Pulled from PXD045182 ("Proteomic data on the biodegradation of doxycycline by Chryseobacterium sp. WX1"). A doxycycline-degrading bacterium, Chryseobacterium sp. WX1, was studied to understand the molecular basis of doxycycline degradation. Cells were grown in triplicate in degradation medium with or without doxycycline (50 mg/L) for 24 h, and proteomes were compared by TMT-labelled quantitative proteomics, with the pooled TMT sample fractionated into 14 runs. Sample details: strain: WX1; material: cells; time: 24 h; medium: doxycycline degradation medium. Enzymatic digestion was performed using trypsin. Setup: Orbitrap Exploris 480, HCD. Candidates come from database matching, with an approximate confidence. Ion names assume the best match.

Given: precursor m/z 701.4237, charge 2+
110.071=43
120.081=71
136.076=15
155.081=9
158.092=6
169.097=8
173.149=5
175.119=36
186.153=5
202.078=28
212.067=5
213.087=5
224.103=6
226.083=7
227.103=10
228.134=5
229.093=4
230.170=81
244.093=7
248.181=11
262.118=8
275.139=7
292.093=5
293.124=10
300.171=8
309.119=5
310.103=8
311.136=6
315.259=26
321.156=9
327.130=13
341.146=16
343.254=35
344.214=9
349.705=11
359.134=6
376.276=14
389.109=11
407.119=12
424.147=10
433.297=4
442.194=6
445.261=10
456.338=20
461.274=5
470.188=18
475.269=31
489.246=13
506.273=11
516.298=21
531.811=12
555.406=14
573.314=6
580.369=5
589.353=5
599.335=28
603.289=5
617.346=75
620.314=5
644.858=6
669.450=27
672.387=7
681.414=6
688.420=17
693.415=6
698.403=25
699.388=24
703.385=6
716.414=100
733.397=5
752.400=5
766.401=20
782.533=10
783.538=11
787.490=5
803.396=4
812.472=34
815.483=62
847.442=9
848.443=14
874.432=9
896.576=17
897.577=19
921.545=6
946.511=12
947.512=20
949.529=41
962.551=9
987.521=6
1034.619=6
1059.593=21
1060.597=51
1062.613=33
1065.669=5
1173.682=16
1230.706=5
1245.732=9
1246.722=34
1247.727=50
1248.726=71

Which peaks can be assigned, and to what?
y1 +R: 175.119
y4 +PAY: 506.273
y5 +N: 620.314
y6 +I: 733.397
y7 +N: 847.442
y8 +V: 946.511
y9 +L: 1059.593
b1 +[+229.1629]-I: 343.254
b2 +L: 456.338
b3 +V: 555.406
b4 +N: 669.450
b5 +I: 782.533
b6 +N: 896.576
y1-17: 158.092
y2-17: 321.156
y4-17: 489.246
y5-17: 603.289
a1: 315.259
Y immonium: 136.076
tag ion: 230.170
b6 M+1: 897.577

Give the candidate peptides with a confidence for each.
#1 [+229.1629]-ILVNINPAYR: 0.99

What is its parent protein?
AMP-binding protein (EG352_10580, A0AAD1DV91, Chryseobacterium indologenes), residues 95 to 104 (shared; other genes: 5).

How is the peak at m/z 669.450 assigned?
You are looking at b4 at m/z 669.450, which corresponds to the first 4 residues (ILVN), charge 1+.

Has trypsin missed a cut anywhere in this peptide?
The peptide contains none.